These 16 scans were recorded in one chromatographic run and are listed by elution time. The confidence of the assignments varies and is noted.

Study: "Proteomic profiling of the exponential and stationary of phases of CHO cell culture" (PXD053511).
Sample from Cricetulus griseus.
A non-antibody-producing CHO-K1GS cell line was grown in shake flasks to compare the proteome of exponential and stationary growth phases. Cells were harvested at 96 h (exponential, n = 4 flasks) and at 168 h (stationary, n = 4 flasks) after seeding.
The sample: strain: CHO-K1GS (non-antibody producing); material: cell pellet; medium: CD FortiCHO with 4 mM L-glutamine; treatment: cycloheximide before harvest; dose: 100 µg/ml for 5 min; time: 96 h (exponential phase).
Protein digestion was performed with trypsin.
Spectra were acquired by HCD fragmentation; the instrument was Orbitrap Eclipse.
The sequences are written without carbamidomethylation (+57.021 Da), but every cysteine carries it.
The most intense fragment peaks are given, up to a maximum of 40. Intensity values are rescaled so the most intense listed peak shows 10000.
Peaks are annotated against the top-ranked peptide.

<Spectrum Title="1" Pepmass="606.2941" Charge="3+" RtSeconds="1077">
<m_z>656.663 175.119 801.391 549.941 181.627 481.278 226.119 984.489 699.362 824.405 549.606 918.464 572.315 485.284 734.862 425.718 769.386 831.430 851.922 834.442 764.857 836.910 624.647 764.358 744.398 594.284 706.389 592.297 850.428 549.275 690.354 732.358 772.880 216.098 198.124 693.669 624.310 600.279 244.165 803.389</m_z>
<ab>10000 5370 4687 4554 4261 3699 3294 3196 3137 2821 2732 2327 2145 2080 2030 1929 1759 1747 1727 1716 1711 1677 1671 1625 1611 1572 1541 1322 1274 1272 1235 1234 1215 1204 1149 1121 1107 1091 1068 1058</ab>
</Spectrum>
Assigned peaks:
175.119	y1
216.098	b3
485.284	y4
572.315	y5
592.297	y11++
690.354	y13-H2O++
699.362	y13++
744.398	y7
764.358	y14-NH3++
764.857	b16++
769.386	y15-CH4SO++
772.880	y14++
801.391	y15++
831.430	y8
836.910	y16++
918.464	y9
Putative peptide: SGAGM(ox)ITQHSSTASPVNR
How sure: 99%
Monoisotopic mass: 1815.8534 Da
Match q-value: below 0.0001
Measured neutral mass: 1815.860 Da
Apparently also in the isolation window: KPPSAPQQPQPPAPHPQQQHPQNQAHR (5+, m/z 606.11): b5 481.278, b7 706.389, b8 834.442, y7 850.428

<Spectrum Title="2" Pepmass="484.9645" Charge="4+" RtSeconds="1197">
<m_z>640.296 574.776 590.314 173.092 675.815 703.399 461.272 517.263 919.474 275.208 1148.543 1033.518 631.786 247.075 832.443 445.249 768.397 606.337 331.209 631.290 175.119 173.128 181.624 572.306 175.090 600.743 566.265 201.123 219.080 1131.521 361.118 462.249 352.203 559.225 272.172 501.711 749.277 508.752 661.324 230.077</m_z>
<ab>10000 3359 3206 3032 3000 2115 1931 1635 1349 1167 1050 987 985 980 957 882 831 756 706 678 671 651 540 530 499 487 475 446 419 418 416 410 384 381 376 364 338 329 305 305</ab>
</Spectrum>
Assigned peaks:
175.119	y1
331.209	y3
462.249	y4
501.711	b9++
559.225	b10++
590.314	y6
600.743	b11-H2O++
Putative peptide: KREDAGDDDDTEGAMGVR
How sure: 90%
Monoisotopic mass: 1935.8228 Da
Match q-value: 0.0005
Measured neutral mass: 1935.829 Da
Apparently also in the isolation window: TAMDNSEIEGEKK (3+, m/z 484.56): b2 173.092, y2 275.208, y4 461.272, y6 703.399, b7 749.277, y7 832.443, y8 919.474, y9 1033.518, y10 1148.543

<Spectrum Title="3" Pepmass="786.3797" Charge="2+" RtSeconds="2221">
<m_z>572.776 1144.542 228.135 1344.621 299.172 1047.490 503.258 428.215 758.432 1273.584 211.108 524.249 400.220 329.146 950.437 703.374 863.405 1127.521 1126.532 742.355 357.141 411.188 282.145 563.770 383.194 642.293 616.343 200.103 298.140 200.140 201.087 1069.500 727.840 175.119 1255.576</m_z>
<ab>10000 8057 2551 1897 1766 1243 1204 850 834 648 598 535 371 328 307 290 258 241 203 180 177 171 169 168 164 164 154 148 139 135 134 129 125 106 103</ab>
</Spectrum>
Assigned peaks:
175.119	y1
200.103	internal QA
200.140	a2
201.087	internal AE
211.108	b2-NH3
228.135	b2
282.145	b3-NH3
298.140	internal AEP
299.172	b3
329.146	internal QAE
400.220	a4
411.188	b4-NH3
428.215	b4
503.258	y5
524.249	y10++
563.770	y11-H2O++
572.776	y11++
616.343	y6
642.293	internal PPSCSL
703.374	y7
727.840	y14-H2O++
863.405	y8
950.437	y9
1047.490	y10
1069.500	b10
1126.532	y11-H2O
1127.521	y11-NH3
1144.542	y11
1255.576	y12-H2O
1273.584	y12
1344.621	y13
Putative peptide: VQAEPPSCSLPSGSR
How sure: 99%
Monoisotopic mass: 1570.7410 Da
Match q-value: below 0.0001
Measured neutral mass: 1570.745 Da

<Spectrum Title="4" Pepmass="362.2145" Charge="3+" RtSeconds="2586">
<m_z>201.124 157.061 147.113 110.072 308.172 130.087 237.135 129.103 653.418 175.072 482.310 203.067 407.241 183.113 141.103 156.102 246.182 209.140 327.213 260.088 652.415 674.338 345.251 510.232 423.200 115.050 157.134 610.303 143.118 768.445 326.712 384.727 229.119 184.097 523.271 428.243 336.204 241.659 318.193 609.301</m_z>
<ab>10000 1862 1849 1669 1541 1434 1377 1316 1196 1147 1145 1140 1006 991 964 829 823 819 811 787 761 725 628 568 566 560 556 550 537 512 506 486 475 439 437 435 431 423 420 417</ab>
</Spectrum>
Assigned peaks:
110.072	imm(H)
157.134	a2
318.193	b6++
674.338	y5
Putative peptide: ALLLSHQFR
How sure: 65%
Not ruled out: FLRPNPNVK (15%)
Measured neutral mass: 1083.622 Da

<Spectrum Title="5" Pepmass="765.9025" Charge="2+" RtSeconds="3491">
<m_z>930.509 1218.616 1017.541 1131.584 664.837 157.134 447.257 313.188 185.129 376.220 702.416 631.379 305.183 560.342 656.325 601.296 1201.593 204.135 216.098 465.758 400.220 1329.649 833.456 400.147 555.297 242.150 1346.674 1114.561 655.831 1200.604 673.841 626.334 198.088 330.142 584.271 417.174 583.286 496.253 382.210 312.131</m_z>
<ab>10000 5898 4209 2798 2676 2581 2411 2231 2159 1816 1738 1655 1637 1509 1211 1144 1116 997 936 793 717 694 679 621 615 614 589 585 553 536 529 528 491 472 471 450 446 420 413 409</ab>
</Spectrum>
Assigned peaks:
157.134	a2
185.129	b2
198.088	internal QS-H2O
204.135	y2
216.098	internal QS
242.150	internal LQ
305.183	y3
312.131	internal QSN-H2O
313.188	b3
330.142	internal QSN
376.220	y4
382.210	b4-H2O
400.220	b4
417.174	internal QSNS
447.257	y5
465.758	y10++
496.253	b5-H2O
555.297	internal PMAALA
560.342	y6
583.286	b6-H2O
584.271	b6-NH3
601.296	b6
631.379	y7
664.837	y14-H2O++
673.841	y14++
702.416	y8
833.456	y9
930.509	y10
1017.541	y11
1114.561	y12-NH3
1131.584	y12
1200.604	y13-H2O
1201.593	y13-NH3
1218.616	y13
1329.649	y14-NH3
1346.674	y14
Putative peptide: ALQSNSPMAALAATGK
How sure: 99%
Monoisotopic mass: 1529.7872 Da
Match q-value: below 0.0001
Measured neutral mass: 1529.790 Da

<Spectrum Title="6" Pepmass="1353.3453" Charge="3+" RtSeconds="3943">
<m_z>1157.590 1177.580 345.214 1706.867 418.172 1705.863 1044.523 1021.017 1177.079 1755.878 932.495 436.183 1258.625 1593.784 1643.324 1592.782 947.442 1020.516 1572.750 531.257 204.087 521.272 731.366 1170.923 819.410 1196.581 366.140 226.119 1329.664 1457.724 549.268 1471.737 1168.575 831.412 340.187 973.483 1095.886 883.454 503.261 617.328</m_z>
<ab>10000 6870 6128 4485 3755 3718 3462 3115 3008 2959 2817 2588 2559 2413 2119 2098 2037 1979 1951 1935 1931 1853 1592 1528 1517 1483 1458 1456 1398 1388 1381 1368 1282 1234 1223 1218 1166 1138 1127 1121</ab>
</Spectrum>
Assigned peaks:
226.119	internal PQ
340.187	internal PEL
345.214	y3
418.172	b4-H2O
436.183	b4
521.272	a5
531.257	b5-H2O
549.268	b5
617.328	y6
731.366	y7
947.442	y9
1020.516	y19++
1021.017	y19++ M+1
1157.590	y11
1168.575	y22-NH3++
1177.079	y22++
1177.580	y22++ M+1
1258.625	y12
1329.664	y13
1457.724	y14
1572.750	y15
1592.782	b16
1593.784	b16 M+1
1705.863	b17
1706.867	y33++
Putative peptide: FSNSIPQPHTGNVAAAIPSEPELKDQATPLSENSGQPTK
How sure: 90%
Monoisotopic mass: 4057.0029 Da
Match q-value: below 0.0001
Measured neutral mass: 4057.014 Da

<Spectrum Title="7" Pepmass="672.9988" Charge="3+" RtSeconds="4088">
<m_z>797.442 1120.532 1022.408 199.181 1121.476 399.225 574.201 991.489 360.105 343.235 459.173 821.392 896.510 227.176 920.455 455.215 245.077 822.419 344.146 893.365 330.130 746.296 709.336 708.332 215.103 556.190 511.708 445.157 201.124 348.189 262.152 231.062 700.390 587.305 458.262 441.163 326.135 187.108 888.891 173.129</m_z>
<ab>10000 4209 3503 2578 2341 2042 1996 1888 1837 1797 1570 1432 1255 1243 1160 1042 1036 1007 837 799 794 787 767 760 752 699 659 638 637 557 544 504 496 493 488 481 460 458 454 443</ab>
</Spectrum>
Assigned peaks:
231.062	internal DD
245.077	internal ED
343.235	y3
399.225	y7++
455.215	internal PIED
458.262	y4
511.708	b10++
587.305	y5
700.390	y6
746.296	b8
797.442	y7
893.365	b9
896.510	y8
1022.408	b10
1121.476	b11
Putative peptide: GSKADDDGFEVVPIEDPVK
How sure: 99%
Monoisotopic mass: 2015.9688 Da
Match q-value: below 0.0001
Measured neutral mass: 2015.975 Da
Apparently also in the isolation window: LIEAVDNMLSNK (2+, m/z 673.85): b2 227.176, y3 348.189, y8 920.455, y9 991.489, y10 1120.532

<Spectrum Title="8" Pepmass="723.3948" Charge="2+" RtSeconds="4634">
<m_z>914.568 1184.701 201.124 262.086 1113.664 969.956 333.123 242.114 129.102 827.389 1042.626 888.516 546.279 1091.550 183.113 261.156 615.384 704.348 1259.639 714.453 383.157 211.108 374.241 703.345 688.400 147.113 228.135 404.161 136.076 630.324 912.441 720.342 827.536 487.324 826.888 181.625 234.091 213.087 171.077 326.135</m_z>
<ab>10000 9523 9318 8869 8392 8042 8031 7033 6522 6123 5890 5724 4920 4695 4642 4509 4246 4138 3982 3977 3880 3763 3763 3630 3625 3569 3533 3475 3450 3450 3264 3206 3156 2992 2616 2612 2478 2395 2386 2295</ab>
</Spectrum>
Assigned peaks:
129.102	y1-H2O
147.113	y1
183.113	internal SL-H2O
201.124	internal SL
228.135	internal VQ
234.091	a2
261.156	y2
262.086	b2
333.123	b3
374.241	y3
404.161	b4
487.324	y4
615.384	y5
714.453	y6
827.536	y7
914.568	y8
1042.626	y9
1113.664	y10
1184.701	y11
Putative peptide: TCAAQSLVQLLNK
How sure: 99%
Monoisotopic mass: 1444.7708 Da
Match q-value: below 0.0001
Measured neutral mass: 1444.775 Da

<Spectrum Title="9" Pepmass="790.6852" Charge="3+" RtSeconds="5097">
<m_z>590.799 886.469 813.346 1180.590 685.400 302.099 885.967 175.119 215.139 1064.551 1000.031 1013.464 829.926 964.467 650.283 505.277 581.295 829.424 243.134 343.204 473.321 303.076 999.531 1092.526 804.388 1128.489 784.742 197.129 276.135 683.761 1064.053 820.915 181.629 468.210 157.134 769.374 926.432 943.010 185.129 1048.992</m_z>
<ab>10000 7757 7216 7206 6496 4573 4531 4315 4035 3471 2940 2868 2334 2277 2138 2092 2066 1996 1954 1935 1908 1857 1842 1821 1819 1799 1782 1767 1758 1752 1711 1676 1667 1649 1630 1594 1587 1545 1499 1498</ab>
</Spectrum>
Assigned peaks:
157.134	a2
185.129	b2
650.283	y5
769.374	b8-H2O
813.346	y6
926.432	y7
1013.464	y8
1128.489	y9
Putative peptide: ALAEDSTVYEYDSIYDEMQK
How sure: 90%
Monoisotopic mass: 2369.0257 Da
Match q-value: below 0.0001
Measured neutral mass: 2369.034 Da

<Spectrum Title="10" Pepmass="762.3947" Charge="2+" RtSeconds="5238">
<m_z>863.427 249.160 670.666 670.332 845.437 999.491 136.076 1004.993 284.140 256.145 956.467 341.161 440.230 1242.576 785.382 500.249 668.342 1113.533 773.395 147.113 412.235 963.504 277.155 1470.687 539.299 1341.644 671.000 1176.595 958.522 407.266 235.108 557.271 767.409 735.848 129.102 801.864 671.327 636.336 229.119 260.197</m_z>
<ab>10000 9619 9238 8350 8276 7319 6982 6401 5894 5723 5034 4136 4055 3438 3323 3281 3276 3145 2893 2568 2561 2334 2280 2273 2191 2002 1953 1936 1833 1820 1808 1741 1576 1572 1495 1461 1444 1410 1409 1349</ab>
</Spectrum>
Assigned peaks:
129.102	y1-H2O
147.113	y1
235.108	b2
636.336	y12-H2O++
845.437	y8
958.522	y9
1176.595	y11
Putative peptide: SFLSMLPGQSLTDK
How sure: 90%
Monoisotopic mass: 1522.7701 Da
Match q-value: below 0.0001
Measured neutral mass: 1522.775 Da
Apparently also in the isolation window: LYPWGVVEVENPEHNDFLK (3+, m/z 762.38): y2 260.197, b2 277.155, y3 407.266, y6 773.395, y8 999.491, y9 1113.533, y10 1242.576, y11 1341.644, y12 1470.687

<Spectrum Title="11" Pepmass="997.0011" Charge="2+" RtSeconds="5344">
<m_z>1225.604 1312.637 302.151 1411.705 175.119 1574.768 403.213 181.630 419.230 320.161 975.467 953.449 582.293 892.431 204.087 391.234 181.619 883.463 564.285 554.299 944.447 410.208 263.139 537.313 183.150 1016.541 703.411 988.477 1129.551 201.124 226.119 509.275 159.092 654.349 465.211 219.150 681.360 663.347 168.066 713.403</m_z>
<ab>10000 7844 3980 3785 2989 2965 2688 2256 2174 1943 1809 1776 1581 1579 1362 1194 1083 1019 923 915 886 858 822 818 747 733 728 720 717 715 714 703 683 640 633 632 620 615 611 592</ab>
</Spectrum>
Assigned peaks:
175.119	y1
263.139	internal VY
302.151	b3-H2O
320.161	b3
391.234	a4
403.213	y3
410.208	internal FVY
419.230	b4
509.275	internal FVYV
554.299	a5
564.285	b5-H2O
582.293	b5
663.347	b6-H2O
681.360	b6
953.449	y8-NH3
988.477	prec-NH3++
1225.604	y11
1312.637	y12
1411.705	y13
1574.768	y14
Putative peptide: ATFVYVSPGTAYYGIPMR
How sure: 90%
Monoisotopic mass: 1991.9815 Da
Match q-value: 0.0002
Measured neutral mass: 1991.988 Da

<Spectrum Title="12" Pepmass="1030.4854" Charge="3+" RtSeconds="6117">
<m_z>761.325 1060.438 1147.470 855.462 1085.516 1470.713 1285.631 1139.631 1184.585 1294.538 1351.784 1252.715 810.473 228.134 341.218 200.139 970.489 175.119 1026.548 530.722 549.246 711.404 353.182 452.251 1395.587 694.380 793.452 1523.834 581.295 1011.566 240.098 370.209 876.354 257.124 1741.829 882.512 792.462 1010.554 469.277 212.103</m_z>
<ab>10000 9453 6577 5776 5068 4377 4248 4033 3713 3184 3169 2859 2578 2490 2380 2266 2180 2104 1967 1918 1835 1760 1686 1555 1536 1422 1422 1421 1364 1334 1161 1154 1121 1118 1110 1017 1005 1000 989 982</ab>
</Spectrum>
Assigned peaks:
175.119	y1
240.098	b2-NH3
257.124	b2
341.218	internal QLV
353.182	b3-NH3
370.209	b3
452.251	b4-NH3
469.277	b4
530.722	y9++
549.246	y4
581.295	b5-NH3
694.380	b6-NH3
711.404	b6
761.325	y6
792.462	b7-H2O
793.452	b7-NH3
810.473	b7
876.354	y7
1010.554	b9
1060.438	y9
1147.470	y10
1294.538	y11
1395.587	y12
Putative peptide: QQLVELVAEQADLEQTFSPSDPDCVDR
How sure: 99%
Monoisotopic mass: 3088.4295 Da
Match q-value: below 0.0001
Measured neutral mass: 3088.434 Da

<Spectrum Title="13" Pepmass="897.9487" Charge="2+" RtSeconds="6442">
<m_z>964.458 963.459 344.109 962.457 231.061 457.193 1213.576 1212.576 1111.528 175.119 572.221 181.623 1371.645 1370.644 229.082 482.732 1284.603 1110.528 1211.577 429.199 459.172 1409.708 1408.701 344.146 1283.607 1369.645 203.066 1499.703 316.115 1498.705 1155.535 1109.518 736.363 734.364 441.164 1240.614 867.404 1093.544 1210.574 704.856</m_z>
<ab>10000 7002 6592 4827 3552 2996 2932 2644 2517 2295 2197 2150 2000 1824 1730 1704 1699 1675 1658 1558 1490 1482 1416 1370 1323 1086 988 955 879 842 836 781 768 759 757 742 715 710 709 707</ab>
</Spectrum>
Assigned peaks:
704.856	y12++
1093.544	y9
1240.614	y10
1408.701	y12
1409.708	y12 M+1
Putative peptide: GLDTPAFELTEMLTEK
How sure: 60%
Measured neutral mass: 1793.883 Da

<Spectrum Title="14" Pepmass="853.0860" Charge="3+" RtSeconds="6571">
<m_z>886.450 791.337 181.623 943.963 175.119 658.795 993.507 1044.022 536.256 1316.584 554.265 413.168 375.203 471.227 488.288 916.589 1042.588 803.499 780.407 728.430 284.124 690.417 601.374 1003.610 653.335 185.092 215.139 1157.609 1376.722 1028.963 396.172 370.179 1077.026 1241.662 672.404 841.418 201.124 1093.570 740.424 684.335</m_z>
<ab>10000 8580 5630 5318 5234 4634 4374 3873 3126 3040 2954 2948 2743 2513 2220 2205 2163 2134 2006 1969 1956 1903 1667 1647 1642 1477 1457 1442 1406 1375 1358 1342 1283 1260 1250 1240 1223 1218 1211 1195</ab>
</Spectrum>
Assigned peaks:
175.119	y1
284.124	internal PGE
375.203	internal LNF
396.172	y6++
413.168	internal PGEE
488.288	internal LNFL
653.335	b6-H2O
658.795	y11++
684.335	internal PPDLNF
791.337	y6
943.963	y16++
1241.662	b11
1316.584	y11
Putative peptide: TFPPDLNFLPVPGEELPEECTR
How sure: 60%
Measured neutral mass: 2556.236 Da

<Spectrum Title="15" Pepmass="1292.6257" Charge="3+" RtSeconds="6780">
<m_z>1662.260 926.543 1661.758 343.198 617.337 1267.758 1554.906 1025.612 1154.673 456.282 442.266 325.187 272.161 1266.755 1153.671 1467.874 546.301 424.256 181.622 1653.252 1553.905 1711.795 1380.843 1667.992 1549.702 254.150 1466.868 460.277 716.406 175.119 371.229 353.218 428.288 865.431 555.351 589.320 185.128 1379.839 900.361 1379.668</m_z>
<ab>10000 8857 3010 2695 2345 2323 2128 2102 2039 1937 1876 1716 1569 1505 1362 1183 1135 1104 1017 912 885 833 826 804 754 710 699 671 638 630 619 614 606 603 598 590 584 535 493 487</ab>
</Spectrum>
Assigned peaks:
185.128	b2
254.150	b3-H2O
272.161	b3
325.187	b4-H2O
343.198	b4
371.229	y3-H2O
428.288	a5
442.266	y4-H2O
456.282	b5
460.277	y4
555.351	b6
589.320	y5
865.431	y7
1379.668	y12
Putative peptide: AISALVPQGGPVLCRDEMEEWSASEANLFEEALEK
How sure: 90%
Monoisotopic mass: 3874.8394 Da
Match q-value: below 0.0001
Measured neutral mass: 3874.855 Da
Apparently also in the isolation window: TSIEDQDELSSLLQVPLVAGTVNR (2+, m/z 1292.68): y1 175.119, y5 546.301, y6 617.337, y7 716.406, y9 926.543, y10 1025.612, y11 1153.671, y12 1266.755, y13 1379.839, y14 1466.868, y15 1553.905

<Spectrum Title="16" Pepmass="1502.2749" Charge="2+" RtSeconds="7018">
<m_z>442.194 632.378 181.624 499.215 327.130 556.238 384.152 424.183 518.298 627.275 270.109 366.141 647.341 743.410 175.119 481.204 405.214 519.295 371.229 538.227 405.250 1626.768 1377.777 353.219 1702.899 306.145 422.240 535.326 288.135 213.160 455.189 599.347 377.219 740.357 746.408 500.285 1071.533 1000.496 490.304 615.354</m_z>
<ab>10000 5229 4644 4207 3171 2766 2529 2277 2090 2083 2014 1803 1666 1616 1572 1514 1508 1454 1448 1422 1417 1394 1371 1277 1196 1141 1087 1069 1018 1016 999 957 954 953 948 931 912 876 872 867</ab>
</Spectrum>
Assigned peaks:
213.160	internal VL
270.109	y3-H2O
288.135	b3-H2O
306.145	b3
327.130	y4-H2O
371.229	internal SAVL
377.219	a4
405.214	b4
405.250	internal PPPL
422.240	internal PPLN
424.183	y5-H2O
442.194	y5
481.204	y6-H2O
490.304	a5
499.215	y6
500.285	b5-H2O
518.298	b5
519.295	internal PPPLN
535.326	internal PPLNL
538.227	y7-H2O
556.238	y7
627.275	y8
632.378	internal PPPLNL
740.357	y9
746.408	b7
1377.777	b13
1626.768	y18
1702.899	b17-NH3
Putative peptide: FSAVLVEPPPLNLPSASLSSQELAGGPGDGP
How sure: 90%
Monoisotopic mass: 3002.5237 Da
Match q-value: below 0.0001
Measured neutral mass: 3002.535 Da